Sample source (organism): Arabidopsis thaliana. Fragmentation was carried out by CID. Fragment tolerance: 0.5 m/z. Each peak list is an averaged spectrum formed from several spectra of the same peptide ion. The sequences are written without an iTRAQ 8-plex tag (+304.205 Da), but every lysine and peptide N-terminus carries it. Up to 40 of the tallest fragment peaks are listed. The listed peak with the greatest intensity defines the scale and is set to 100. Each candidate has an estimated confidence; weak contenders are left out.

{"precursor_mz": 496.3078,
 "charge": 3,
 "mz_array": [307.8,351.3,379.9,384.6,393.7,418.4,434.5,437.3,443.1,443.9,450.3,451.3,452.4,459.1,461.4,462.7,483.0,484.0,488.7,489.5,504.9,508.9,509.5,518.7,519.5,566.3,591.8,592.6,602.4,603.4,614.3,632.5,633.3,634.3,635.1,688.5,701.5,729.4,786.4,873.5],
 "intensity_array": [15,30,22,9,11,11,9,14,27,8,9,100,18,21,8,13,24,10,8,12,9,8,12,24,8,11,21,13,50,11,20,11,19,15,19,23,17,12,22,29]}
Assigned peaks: y1 +K (451.3), y2 +Y (614.3), y2++ (307.8), y3 +D (729.4), y4 +G (786.4), y4++ (393.7), b2 +AL (489.5), b3 +I (602.4), b4 +V (701.5), b4++ (351.3), b5++ +G (379.9), b6 +D (873.5), b6++ (437.3), b7++ +Y (518.7), a2 (461.4), y1 iso1 (452.4), b3 iso1 (603.4)
Proposed peptide: ALIVGDYK
Chance of being right: 0.99
Modified residues: only the fixed ones | Formula: C55[13C]14H115N15[15N]2O18 | Theoretical neutral mass: 1485.9016 Da | From protein: Protein transport protein SEC31 homolog B (SEC31B, Q8L611) | Protein positions: 571-578 | Stretches of unproven order: A1-L2